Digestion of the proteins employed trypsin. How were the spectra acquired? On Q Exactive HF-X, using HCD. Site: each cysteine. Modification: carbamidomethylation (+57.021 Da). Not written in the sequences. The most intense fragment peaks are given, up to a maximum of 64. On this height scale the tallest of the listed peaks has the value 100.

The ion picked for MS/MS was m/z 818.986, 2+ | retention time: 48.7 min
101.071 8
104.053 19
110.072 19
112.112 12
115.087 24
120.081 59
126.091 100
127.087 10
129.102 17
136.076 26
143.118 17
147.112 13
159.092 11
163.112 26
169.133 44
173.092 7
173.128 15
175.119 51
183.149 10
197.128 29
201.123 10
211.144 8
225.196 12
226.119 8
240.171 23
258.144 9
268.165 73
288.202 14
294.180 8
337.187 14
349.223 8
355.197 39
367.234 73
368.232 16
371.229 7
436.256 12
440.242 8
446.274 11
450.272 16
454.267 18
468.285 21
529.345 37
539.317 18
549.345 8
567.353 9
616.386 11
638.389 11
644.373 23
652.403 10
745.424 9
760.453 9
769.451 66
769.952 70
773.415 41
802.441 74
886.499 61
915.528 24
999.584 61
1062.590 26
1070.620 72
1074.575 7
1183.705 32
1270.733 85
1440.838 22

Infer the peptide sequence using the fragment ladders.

The precursor, m/z 818.986 with charge state 2+, has neutral mass 1635.957 Da.

y series (read from the C-terminus; start 19.018, water plus a proton):
y1 175.119: +156.101 = R
y2 288.202: +113.083 = L/I
y4 529.345: +241.143 = a mass that would fit L/I + Q
y5 644.373: +115.028 = D
y6 773.415: +129.042 = E
y7 886.499: +113.084 = L/I
y8 999.584: +113.085 = L/I
y9 1070.620: +71.036 = A
y10 1183.705: +113.085 = L/I
y11 1270.733: +87.028 = S
y 1440.838: +170.105 = a mass that would fit A + V, or G + L/I
Final y -> MH+: 196.13 = a mass that would fit P + V

b series (read from the N-terminus; start 1.007, a proton):
b2 197.128: +196.121 = a mass that would fit P + V
b 367.234: +170.106 = a mass that would fit A + V, or G + L/I
b 454.267: +87.033 = S
b 567.353: +113.086 = L/I
b 638.389: +71.036 = A

Sequence with mass gaps: <gap 196.121><gap 170.106>SLALLED<gap 241.143>LR. Read L as L or I.

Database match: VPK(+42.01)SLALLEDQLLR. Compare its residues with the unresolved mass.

- VP: calculated 196.121, observed 196.121
- K(+42.01): calculated 170.106, observed 170.106
- QL: calculated 241.143, observed 241.143
Calculated mass 1635.956 Da; observed 1635.957 Da.

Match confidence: 99%
Peak labels:
imm Q: 101.071
imm K(ac)-NH3: 126.091
imm K(ac): 143.118
a(2): 169.133
internal SL-CO: 173.128
y(1): 175.119
b(2): 197.128
internal SL: 201.123
internal PK(+42.01)-CO: 240.171
internal K(+42.01)S: 258.144
internal PK(+42.01): 268.165
y(2): 288.202
internal PK(+42.01)S-H2O: 337.187
b(3)-H2O: 349.223
internal PK(+42.01)S: 355.197
b(3): 367.234
internal K(+42.01)SL: 371.229
b(4)-H2O: 436.256
b(4): 454.267
internal PK(+42.01)SL: 468.285
y(4): 529.345
internal PK(+42.01)SLA: 539.317
b(5)-H2O: 549.345
b(5): 567.353
b(6): 638.389
y(5): 644.373
internal PK(+42.01)SLAL: 652.403
y(13)-H2O(2+): 760.453
y(13)(2+): 769.451
y(13)(2+) isotope: 769.952
y(6): 773.415
y(7): 886.499
y(8): 999.584
y(9): 1070.620
y(10): 1183.705
y(11): 1270.733
y(12): 1440.838